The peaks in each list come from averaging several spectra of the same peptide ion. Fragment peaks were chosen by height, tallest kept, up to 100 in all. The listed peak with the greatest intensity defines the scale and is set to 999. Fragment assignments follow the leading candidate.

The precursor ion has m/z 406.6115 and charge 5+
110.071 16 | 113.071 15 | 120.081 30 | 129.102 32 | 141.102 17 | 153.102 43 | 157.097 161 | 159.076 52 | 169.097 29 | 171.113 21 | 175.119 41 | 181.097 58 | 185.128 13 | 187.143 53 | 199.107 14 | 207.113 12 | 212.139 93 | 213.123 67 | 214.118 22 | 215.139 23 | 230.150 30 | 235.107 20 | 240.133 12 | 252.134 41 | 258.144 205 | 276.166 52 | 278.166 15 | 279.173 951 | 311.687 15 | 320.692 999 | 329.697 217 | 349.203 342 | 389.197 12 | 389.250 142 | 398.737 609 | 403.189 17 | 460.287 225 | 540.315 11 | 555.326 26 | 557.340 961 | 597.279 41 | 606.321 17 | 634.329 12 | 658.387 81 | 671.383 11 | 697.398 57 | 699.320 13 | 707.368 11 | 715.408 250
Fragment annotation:
175.12 y1 +R
606.32 y5
707.37 y6 +T
185.13 b2 +LA
597.28 b6
403.19 b8++ +AH
110.07 immonium H
120.08 immonium F
Putative IDs: {"LAHAM[+15.9949]GAHVVAFTTSESKR": 0.90}
Mods: oxidation on M5; Chemical formula: C87H141N27O27S; Residues whose order the peaks leave open: L1-A2, H3-G6, A7-H8, V9-T13, S15-K18

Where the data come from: Source organism: Escherichia coli. The data were collected using HCD fragmentation.